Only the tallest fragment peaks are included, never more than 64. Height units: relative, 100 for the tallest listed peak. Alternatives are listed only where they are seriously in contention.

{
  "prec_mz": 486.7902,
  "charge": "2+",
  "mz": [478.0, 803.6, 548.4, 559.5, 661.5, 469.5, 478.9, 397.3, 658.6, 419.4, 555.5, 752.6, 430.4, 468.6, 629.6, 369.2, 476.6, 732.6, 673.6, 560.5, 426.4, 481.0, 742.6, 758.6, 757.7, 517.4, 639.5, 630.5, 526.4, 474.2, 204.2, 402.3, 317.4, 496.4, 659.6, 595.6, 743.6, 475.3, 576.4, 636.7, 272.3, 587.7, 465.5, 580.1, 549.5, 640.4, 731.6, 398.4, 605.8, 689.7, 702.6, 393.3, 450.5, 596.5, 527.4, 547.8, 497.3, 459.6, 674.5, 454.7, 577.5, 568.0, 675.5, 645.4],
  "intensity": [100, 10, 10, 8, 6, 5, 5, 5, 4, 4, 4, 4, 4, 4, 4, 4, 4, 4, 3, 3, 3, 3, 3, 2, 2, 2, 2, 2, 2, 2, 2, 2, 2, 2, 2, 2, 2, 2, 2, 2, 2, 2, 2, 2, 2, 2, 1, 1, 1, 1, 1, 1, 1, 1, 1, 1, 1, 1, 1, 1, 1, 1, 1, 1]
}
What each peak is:
478.0: p-H2O++
559.5: y5
397.3: b4-NH3
658.6: y6
752.6: b7-NH3
430.4: y4
560.5: y5 M+1
757.7: y7
639.5: b6-NH3
526.4: b5-NH3
204.2: y2
659.6: y6 M+1
398.4: b4-NH3 M+1
Candidate peptides:
- QSVVELIGK, 99%
Modified residues: none; Formula: C43H77N11O14; Precursor mass error: +0.7 ppm; Intensity explained: 52%; Bonds covered: 5 of 8; Neutral mass: 971.566 Da

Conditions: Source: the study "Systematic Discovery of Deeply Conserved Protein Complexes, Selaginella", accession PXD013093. Sample species: Selaginella moellendorffii. Sample details: run type: fraction series; material: green tissue; extract: native protein extract, size exclusion chromatography; fraction: SEC fraction 04. Protease used: trypsin. What were the spectra measured on? Orbitrap Fusion Lumos. Low-resolution MS/MS; allow 0.5 m/z on fragment masses.